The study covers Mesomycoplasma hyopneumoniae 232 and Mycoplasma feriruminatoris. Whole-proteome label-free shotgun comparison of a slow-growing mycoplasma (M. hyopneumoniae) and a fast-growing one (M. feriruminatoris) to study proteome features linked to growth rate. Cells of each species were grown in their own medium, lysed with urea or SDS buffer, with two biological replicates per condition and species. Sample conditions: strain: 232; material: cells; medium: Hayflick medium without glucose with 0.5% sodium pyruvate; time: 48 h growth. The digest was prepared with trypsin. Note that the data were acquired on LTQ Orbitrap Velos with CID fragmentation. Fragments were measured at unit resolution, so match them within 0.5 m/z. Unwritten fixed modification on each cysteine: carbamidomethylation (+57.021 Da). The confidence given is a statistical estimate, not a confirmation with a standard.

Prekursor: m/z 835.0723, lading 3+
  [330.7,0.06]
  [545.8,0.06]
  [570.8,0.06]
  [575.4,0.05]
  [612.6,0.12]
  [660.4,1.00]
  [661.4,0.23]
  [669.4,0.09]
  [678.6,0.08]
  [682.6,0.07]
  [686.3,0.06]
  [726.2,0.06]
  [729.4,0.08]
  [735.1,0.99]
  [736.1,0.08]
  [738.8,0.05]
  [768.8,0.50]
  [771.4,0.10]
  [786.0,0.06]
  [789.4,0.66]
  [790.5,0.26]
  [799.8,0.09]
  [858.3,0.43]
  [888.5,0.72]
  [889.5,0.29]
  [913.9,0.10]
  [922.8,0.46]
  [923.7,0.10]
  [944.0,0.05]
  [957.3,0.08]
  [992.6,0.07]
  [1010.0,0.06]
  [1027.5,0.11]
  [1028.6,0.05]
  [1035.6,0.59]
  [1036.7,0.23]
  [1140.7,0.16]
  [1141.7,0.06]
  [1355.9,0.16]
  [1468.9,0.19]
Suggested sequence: VTLYNSSDFITNLFVEPEGSDR
P(correct): 90%
Calculated monoisotopic mass: 2502.1914 Da | Error: +1.4 ppm | Cleavages seen: 8 of 21 | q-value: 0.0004 | Stretches of unproven order: V1-N5, S6-F9, T11-N12, P17-R22
Fragment annotation: y6++ at 330.7; b11-H2O++ at 612.6; y6+ at 660.4; b12-H2O++ at 669.4; y12++ at 682.6; b13-H2O++ at 726.2; b13++ at 735.1; y13++ at 738.8; y7-H2O+ at 771.4; y7+ at 789.4; y7+ isotope at 790.5; b15++ at 858.3; y8+ at 888.5; y8+ isotope at 889.5; y16++ or b16-H2O++ at 913.9; b16++ at 922.8; y17++ at 957.3; b9+ at 1027.5; b9+ isotope at 1028.6; y9+ at 1035.6; y9+ isotope at 1036.7; b10+ at 1140.7; b10+ isotope at 1141.7; b12+ at 1355.9; b13+ at 1468.9